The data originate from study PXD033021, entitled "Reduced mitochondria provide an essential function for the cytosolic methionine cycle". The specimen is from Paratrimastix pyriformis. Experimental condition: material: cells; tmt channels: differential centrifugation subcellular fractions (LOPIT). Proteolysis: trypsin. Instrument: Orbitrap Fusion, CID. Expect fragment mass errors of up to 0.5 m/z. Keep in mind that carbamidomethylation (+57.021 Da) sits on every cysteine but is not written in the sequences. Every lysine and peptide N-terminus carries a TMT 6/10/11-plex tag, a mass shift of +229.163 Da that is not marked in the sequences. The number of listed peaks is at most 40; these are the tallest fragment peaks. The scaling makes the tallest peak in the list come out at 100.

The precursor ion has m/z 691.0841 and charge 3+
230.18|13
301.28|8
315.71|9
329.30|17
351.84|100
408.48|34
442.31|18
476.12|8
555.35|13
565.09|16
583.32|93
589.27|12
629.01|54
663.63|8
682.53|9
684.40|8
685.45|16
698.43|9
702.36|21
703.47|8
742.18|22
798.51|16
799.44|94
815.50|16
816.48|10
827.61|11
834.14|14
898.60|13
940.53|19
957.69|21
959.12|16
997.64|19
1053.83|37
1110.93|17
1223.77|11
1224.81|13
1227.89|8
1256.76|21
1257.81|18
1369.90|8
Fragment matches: {"y4": 476.12, "y5": 589.27, "b6^2": 565.09, "b9^2": 742.18, "b11^2": 834.14, "b2^2 or y6^2": 351.84, "y7^2 or b3^2": 408.48, "y11^2 or b7^2": 629.01, "b2-H2O or y6-H2O": 684.40, "y6 or b2": 702.36, "y7 or b3": 815.50, "b13-NH3^2 or b13-H2O^2": 940.53, "y11 or b7": 1256.76}
Putative peptide: KDIPSEQLLLAMVR
Confidence: firm, 99%
Mods: only the fixed ones | Error: +1.3 ppm | Share of listed intensity explained: 39% | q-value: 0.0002 | Protein match: CYRIA/CYRIB Rac1 binding domain-containing protein (PAPYR_10891, A0ABQ8UC67) | Position in protein: 141-154 | Residues the ladder does not order: K1-E6, Q7-L9, M12-R14